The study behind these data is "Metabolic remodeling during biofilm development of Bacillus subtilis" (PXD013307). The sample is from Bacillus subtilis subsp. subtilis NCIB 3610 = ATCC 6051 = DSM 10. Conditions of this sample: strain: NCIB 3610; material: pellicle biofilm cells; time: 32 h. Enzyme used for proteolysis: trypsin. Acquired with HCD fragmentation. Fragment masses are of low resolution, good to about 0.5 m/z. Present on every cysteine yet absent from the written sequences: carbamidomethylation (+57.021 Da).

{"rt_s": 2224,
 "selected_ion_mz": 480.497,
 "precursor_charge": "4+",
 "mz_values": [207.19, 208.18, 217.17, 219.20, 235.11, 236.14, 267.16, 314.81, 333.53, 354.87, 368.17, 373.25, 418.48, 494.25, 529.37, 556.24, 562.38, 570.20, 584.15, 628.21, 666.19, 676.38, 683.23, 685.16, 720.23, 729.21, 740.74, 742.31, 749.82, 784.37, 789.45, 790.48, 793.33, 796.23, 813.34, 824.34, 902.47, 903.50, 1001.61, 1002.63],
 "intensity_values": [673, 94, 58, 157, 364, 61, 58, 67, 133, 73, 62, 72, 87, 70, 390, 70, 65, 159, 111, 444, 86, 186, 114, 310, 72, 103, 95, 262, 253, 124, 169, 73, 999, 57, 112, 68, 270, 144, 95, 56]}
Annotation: 207.19 is a2 | 217.17 is b2-H2O | 235.11 is b2 | 373.25 is y3 | 529.37 is y4 | 570.20 is y9++ | 676.38 is y5 | 685.16 is y11++ | 749.82 is y12++ | 784.37 is y13-NH3++ or y13-H2O++ | 789.45 is y6 | 790.48 is y6 iso1 | 793.33 is y13++ | 902.47 is y7 | 903.50 is y7 iso1 | 1001.61 is y8 | 1002.63 is y8 iso1
Peptide: AYVSEDDHVLLFRPEK at M+1
Match confidence: 40%
Observed mass: 1917.959 Da (M+1 peak)